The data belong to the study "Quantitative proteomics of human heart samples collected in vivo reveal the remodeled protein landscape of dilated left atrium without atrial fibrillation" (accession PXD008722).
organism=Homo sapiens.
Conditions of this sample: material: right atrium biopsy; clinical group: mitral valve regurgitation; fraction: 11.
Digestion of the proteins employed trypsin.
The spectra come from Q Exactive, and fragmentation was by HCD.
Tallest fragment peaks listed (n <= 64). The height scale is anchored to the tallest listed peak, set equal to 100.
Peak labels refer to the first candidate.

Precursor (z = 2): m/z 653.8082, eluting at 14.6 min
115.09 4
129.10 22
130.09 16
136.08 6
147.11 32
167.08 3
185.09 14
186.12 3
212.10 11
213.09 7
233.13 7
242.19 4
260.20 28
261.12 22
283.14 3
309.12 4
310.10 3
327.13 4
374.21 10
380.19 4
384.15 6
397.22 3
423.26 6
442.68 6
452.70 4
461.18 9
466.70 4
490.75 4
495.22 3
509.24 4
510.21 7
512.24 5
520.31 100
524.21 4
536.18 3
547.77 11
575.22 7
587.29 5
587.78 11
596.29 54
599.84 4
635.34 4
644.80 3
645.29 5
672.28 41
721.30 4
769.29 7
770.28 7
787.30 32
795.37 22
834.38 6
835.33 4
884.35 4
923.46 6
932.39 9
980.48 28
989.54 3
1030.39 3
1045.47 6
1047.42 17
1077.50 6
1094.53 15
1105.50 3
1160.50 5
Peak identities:
147.11	y1
260.20	y2
423.26	y3
520.31	y4
635.34	y5
795.37	y6
923.46	y7
980.48	y8
490.75	y8^2+
1094.53	y9
547.77	y9^2+
596.29	y10^2+
213.09	b2
327.13	b3
384.15	b4
512.24	b5
672.28	b6
787.30	b7
884.35	b8
442.68	b8^2+
1047.42	b9
524.21	b9^2+
1160.50	b10
129.10	y1-H2O
130.09	y1-NH3
242.19	y2-H2O
1077.50	y9-NH3
587.29	y10-H2O^2+
587.78	y10-NH3^2+
309.12	b3-H2O
310.10	b3-NH3
495.22	b5-NH3
769.29	b7-H2O
770.28	b7-NH3
1030.39	b9-NH3
185.09	a2
644.80	p-H2O^2+
645.29	p-NH3^2+
186.12	int. GK
212.10	int. PN
233.13	int. PY-CO
261.12	int. PY
374.21	int. PYI
397.22	int. PNGK
461.18	int. GKC(cam)D
536.18	int. C(cam)DPY
136.08	Y immonium
Peptide candidates:
1) DPNGKC(cam)DPYIK, 99%
Modifications: carbamidomethylation on C6 | Calculated monoisotopic mass: 1305.6023 Da | Precursor mass error: -0.4 ppm | Bond coverage: 10 of 10 | Organism: Homo sapiens | Observed mass: 1305.602 Da | Residues the ladder does not order: none